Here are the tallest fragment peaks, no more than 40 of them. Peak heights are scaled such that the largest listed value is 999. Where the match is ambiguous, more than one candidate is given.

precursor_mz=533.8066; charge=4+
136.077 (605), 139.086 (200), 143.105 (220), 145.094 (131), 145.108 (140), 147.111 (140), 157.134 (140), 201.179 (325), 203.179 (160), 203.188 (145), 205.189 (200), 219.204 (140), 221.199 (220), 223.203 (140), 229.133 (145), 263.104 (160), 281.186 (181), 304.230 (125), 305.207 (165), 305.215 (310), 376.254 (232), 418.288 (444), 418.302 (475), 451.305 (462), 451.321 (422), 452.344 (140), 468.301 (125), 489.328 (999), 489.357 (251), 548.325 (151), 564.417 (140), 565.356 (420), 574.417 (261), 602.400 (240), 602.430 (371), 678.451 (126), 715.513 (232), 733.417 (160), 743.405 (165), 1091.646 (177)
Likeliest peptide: (itraq8)-IAILNFDEYALNK(itraq8), 0.99
Modifications: an iTRAQ 8-plex tag on the N-terminus and an iTRAQ 8-plex tag on K13; Molecular formula: C85[13C]14H158N22[15N]2O27; Cleavages seen: 8 of 12; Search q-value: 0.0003; Precursor neutral mass: 2131.197 Da; Order not shown by the fragments: N5-D7, E8-A10
Fragment ions: 136.077: Imm-Y | 263.104: int. FD | 305.215: cleaved tag | 418.302: b(1) | 451.321: y(1) | 489.328: b(2) | 548.325: y(2)-NH3 | 565.356: y(2) | 574.417: a(3) | 602.430: b(3) | 678.451: y(3) | 715.513: b(4) | 1091.646: b(7)

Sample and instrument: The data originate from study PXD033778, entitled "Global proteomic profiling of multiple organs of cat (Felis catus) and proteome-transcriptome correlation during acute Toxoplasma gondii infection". In terms of species, the sample is from Felis catus. Conditions of this sample: time: 7 days post-infection. The digestion used trypsin. Measurements were performed with TripleTOF 5600 as the instrument.